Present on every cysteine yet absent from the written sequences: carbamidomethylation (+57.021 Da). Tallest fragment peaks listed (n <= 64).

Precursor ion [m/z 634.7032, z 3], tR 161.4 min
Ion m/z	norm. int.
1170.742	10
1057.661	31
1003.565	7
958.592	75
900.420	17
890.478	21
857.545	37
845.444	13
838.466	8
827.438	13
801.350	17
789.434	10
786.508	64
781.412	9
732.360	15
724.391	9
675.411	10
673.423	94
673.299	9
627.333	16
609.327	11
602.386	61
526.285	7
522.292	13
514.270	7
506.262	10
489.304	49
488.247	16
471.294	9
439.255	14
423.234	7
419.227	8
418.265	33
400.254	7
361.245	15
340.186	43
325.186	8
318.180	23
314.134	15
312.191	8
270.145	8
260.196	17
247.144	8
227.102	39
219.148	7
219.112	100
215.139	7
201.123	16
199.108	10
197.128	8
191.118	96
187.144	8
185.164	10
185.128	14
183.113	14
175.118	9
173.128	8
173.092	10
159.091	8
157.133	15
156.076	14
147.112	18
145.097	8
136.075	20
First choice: AFVTSPEIVTALAIAGTLK 0.99
PTMs: none
Molecular formula: C88H148N20O26
Theoretical neutral mass: 1901.0874 Da
Error: +0.2 ppm
Share of listed intensity explained: 77%
Bonds covered: 16 of 18
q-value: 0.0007
Precursor neutral mass: 1901.088 Da
Residues the ladder does not order: A1-F2, P6-E7
Assigned peaks: 219.112 b2, 191.118 a2, 673.423 y7, 958.592 y10, 786.508 y8, 602.386 y6, 489.304 y5, 340.186 int(PEI), 227.102 int(PE), 857.545 y9, 418.265 y4, 1057.661 y11, 318.180 b3, 147.112 y1, 260.196 y2, 488.247 b5-H2O, 201.123 y4-NH3^2, 732.360 b7, 314.134 int(SPE), 361.245 y3, 157.133 int(AL-CO), 185.128 int(AL), 439.255 int(PEIV), 845.444 b8, 506.262 b5, 199.108 int(PE-CO), 173.092 int(TA), 1170.742 y12, 471.294 y5-H2O, 187.144 int(TL-CO), 419.227 b4, 197.128 int(TL-H2O), 145.097 int(TA-CO), 247.144 int(FV), 400.254 y4-H2O, 219.148 int(FV-CO), 215.139 int(TL)

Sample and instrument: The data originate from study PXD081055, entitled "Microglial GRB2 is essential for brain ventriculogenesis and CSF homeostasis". Sampled organism(s): Mus musculus. Experimental condition: material: whole brain; genotype: wild type (Grb2 fl/fl control). Proteins were cut into peptides with trypsin. Acquired on Q Exactive Plus with HCD.